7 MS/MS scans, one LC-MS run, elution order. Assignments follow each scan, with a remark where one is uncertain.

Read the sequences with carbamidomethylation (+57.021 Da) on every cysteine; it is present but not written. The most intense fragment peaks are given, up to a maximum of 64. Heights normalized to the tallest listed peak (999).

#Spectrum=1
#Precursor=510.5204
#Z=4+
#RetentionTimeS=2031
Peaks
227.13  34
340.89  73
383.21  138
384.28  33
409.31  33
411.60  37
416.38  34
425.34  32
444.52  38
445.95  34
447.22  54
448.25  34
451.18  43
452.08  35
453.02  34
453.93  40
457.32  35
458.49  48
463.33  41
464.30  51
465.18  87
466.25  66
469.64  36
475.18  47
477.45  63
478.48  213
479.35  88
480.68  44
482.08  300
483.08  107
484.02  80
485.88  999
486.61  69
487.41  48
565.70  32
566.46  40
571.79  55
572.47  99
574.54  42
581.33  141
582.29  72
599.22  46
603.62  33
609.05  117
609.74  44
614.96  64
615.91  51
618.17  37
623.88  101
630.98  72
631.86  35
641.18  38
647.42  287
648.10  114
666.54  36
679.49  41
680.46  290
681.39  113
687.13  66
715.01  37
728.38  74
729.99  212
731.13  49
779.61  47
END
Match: [+27.9949]-VPEGQKPHCQGIVVVHAR (confidence 90%)
Marked peaks: y3 (383.21), y3 isotope (384.28), y4-17 (465.18), y4 (482.08), y4 isotope (483.08), y5 (581.33), y5 isotope (582.29), b11^2+ (623.88), y6 or b12^2+ (680.46), b13^2+ (729.99)

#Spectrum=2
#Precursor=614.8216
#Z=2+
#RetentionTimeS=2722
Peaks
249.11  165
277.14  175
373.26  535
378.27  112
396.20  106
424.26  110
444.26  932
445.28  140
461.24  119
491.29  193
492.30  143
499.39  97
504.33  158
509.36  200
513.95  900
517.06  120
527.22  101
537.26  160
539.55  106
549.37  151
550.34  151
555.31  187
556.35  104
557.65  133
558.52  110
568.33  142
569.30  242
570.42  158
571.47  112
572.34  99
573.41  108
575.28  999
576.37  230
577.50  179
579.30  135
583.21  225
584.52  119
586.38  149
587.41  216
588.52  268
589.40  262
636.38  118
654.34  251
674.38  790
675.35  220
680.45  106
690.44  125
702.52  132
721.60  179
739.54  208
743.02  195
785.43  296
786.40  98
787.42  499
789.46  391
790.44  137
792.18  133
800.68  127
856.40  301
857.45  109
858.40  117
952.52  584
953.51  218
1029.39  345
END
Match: SS[+27.9949]PAALVMAPTR (confidence 60%); or S[+27.9949]SPAALVMAPTR (confidence 25%); or [+27.9949]-SSPAALVMAPTR (confidence 5%)
Too few site-determining ions to place the modification firmly.
Marked peaks (best match): y3 (373.26), b5-18 (424.26), y4 (444.26), y4 isotope (445.28), y10^2+ (513.95), b6-18 (537.26), b6 (555.31), y5 (575.28), y5 isotope (576.37), b7-18 (636.38), b7 (654.34), y6 (674.38), y6 isotope (675.35), b8 (785.43), b8 isotope (786.40), y7 (787.42), b9 (856.40), b9 isotope (857.45), y8 (858.40)

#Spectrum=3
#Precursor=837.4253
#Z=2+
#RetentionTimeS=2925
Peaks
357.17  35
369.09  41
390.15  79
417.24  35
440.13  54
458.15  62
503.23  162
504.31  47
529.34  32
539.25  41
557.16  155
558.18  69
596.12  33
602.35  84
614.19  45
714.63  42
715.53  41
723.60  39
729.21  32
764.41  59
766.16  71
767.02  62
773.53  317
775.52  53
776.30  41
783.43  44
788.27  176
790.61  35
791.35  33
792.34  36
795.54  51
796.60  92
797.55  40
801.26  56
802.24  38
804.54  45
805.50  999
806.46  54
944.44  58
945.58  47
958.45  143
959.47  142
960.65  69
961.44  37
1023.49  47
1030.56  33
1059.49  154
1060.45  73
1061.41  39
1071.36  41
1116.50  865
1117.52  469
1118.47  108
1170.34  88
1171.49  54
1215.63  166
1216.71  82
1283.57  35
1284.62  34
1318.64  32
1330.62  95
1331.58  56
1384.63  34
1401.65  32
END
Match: AAEADVGDDNLVLTAAK via the M+1 peak (confidence 99%)
Marked peaks: y4 (390.15), b5-18 (440.13), b5 (458.15), y5 (503.23), y5 isotope (504.31), b6-18 (539.25), b6 (557.16), b6 isotope (558.18), b7-18 (596.12), y6 (602.35), b7 (614.19), b8 (729.21), y9 (944.44), b10 (958.45), y10 (1059.49), y10 isotope (1060.45), b11 (1071.36), y11 (1116.50), y11 isotope (1117.52), b12 (1170.34), b12 isotope (1171.49), y12 (1215.63), y12 isotope (1216.71), b13 (1283.57), b13 isotope (1284.62), y13 (1330.62), y13 isotope (1331.58), y14 (1401.65)

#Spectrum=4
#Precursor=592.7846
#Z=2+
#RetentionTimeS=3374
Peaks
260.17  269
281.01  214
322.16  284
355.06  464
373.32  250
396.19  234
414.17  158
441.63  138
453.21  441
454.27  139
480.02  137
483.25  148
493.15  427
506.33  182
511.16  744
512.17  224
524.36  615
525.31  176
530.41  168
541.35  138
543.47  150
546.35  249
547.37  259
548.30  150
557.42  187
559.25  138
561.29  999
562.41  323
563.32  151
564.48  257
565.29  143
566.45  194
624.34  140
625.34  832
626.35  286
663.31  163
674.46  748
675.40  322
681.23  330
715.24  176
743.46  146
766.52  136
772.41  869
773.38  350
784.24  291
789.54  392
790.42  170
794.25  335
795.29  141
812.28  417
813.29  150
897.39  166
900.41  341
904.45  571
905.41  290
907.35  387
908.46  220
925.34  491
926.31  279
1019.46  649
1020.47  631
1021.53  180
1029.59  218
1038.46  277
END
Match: [+27.9949]-HDDDLGMLLK (confidence 90%)
Marked peaks: y2 (260.17), b2 (281.01), y3 (373.32), b3 (396.19), y8^2+ (453.21), b4-18 (493.15), b4 (511.16), b4 isotope (512.17), y5 (561.29), y5 isotope (562.41), b5 (624.34), b6-18 (663.31), y6 (674.46), y6 isotope (675.40), b6 (681.23), a7 (784.24), y7 (789.54), y7 isotope (790.42), b7-18 (794.25), b7-18 isotope (795.29), b7 (812.28), b7 isotope (813.29), a8 (897.39), y8 (904.45), y8 isotope (905.41), b8-18 (907.35), b8-18 isotope (908.46), b8 (925.34), b8 isotope (926.31), y9 (1019.46), b9 (1038.46)

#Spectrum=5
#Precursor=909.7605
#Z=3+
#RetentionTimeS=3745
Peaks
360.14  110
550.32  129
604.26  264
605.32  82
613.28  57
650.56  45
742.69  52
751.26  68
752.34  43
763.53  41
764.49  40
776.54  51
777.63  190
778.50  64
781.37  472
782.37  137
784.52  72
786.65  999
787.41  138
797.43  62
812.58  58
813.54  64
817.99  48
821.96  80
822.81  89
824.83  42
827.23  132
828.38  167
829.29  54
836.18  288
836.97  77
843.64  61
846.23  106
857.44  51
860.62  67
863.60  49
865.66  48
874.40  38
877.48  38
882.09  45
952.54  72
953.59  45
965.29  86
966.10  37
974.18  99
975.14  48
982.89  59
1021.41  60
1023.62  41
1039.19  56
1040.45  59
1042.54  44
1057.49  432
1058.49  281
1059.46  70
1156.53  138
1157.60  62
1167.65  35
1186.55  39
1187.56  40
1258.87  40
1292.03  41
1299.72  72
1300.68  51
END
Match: [+42.0106]-AYHEQLSVSEISNAVFEPASM[+15.9949]MTK (confidence 15%); or [+42.0106]-AYHEQLSVSEISNAVFEPASMM[+15.9949]TK (confidence 15%)
Too few site-determining ions to place the modification firmly.
Marked peaks (best match): y5 (613.28), b14-18^2+ (777.63), y7 (781.37), y7 isotope (782.37), b6 (784.52), b14^2+ (786.65), y15^2+ or b15^2+ (836.18), b8-18 (952.54), b8-18 isotope (953.59), b17-18^2+ or b17-17^2+ (965.29), b17^2+ (974.18), y9 or b9 (1057.49), y10 (1156.53), b10 (1186.55), b11 (1299.72), b11 isotope (1300.68)

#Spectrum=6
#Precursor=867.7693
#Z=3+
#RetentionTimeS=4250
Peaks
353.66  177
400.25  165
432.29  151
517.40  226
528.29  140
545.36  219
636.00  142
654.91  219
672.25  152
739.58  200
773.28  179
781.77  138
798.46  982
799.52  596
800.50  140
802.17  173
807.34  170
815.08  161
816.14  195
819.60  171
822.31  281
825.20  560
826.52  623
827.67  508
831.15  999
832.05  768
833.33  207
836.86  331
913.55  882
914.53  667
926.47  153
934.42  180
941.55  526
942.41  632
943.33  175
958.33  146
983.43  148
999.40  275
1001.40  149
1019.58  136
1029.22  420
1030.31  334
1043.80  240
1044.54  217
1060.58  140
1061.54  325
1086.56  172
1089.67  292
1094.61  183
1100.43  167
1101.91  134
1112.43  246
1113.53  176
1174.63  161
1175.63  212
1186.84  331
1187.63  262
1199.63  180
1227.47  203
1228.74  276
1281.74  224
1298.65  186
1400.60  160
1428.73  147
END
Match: LVGEEGS[+27.9949]GLELDAENFDPAILGTVK (confidence 25%); or [+27.9949]-LVGEEGSGLELDAENFDPAILGTVK (confidence 10%)
Too few site-determining ions to place the modification firmly.
Marked peaks (best match): y5 (517.40), b5 (528.29), a7 (672.25), y8 (798.46), y8 isotope (799.52), y15^2+ (802.17), y9 (913.55), b10 (999.40), y10 (1060.58), y21^2+ (1101.91), b11 (1112.43), b11 isotope (1113.53), y11 (1174.63), b12 (1227.47), b13 (1298.65)

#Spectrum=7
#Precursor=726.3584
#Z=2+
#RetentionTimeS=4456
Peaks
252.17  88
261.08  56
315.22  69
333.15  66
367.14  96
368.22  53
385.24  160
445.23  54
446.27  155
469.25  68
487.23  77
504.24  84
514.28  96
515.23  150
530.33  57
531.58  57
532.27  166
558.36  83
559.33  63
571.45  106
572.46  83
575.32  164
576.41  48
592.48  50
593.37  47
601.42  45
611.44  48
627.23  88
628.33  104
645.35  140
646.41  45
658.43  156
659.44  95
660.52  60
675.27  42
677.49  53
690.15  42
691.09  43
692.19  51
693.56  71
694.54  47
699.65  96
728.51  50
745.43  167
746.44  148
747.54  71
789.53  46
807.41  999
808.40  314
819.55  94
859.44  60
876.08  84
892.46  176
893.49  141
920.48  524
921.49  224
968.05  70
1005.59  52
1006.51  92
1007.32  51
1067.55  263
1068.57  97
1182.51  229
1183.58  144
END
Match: [+42.0106]-LNDFLTMELEGK (confidence 70%)
Marked peaks: b2-18 (252.17), y3-18 (315.22), y3 (333.15), b3-18 (367.14), b3 (385.24), y4 (446.27), a4 (504.24), b4-18 (514.28), b4-17 (515.23), b4 (532.27), y5-17 (558.36), y5 (575.32), y5 isotope (576.41), b5-18 (627.23), b5-17 (628.33), b5 (645.35), b5 isotope (646.41), b6-18 (728.51), y7-18 (789.53), y7 (807.41), y7 isotope (808.40), b7-18 (859.44), y8 (920.48), y8 isotope (921.49), b8 (1006.51), b8 isotope (1007.32), y9 (1067.55), y9 isotope (1068.57), y10 (1182.51), y10 isotope (1183.58)

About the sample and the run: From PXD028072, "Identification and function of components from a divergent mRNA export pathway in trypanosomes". The sample was taken from Trypanosoma cruzi Dm28c. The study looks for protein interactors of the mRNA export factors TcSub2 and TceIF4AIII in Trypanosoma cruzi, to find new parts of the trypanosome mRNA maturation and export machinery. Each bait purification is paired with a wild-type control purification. Enzyme: trypsin. Mass spectrometer: LTQ Orbitrap XL ETD. Expect fragment mass errors of up to 0.5 m/z.